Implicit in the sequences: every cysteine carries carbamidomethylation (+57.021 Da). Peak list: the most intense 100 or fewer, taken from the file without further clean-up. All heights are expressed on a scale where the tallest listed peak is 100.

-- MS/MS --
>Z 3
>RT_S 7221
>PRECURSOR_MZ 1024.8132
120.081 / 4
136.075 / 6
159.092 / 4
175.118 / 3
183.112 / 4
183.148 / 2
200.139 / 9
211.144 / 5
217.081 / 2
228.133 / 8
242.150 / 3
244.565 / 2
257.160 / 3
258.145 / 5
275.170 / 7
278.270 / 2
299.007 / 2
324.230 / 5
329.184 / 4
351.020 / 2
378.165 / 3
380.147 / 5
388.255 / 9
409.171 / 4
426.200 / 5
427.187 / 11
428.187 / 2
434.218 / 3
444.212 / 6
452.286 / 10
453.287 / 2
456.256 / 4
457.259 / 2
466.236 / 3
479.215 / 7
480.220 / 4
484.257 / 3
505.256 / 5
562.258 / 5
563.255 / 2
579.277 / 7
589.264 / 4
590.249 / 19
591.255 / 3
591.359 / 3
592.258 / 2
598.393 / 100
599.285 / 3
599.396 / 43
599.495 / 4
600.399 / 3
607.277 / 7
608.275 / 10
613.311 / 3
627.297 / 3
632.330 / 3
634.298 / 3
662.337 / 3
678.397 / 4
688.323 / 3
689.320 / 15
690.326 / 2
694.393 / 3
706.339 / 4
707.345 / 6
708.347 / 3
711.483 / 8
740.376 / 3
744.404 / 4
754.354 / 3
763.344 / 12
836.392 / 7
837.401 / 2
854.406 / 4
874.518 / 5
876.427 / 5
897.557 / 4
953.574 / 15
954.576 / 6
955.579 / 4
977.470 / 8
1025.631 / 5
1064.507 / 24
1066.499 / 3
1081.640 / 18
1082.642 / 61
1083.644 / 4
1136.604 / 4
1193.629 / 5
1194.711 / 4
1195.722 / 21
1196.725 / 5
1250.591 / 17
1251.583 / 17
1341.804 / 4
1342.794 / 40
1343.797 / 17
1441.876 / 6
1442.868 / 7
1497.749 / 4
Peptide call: LGIHVASPVFDGANDDDVWSTIEEAGMAR
Estimated confidence: 99%
Calculated mass: 3071.4295 Da | Error: -3.8 ppm | Explained intensity: 16% | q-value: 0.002 | Neutral mass: 3071.418 Da
Peak labels: 120.081 (imm. F), 159.092 (imm. W), 175.118 (y1), 434.218 (y4), 505.256 (y5), 591.359 (b6), 634.298 (y6), 678.397 (b7), 763.344 (y7), 874.518 (b9), 876.427 (y8), 977.470 (y9), 1064.507 (y10), 1136.604 (b11), 1193.629 (b12), 1250.591 (y11), 1251.583 (y11 isotope)

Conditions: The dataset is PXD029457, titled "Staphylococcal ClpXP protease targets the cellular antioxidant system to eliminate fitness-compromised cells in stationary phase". The sample was prepared from Staphylococcus aureus. Digestion protease: trypsin. These spectra were measured on Orbitrap Fusion Lumos.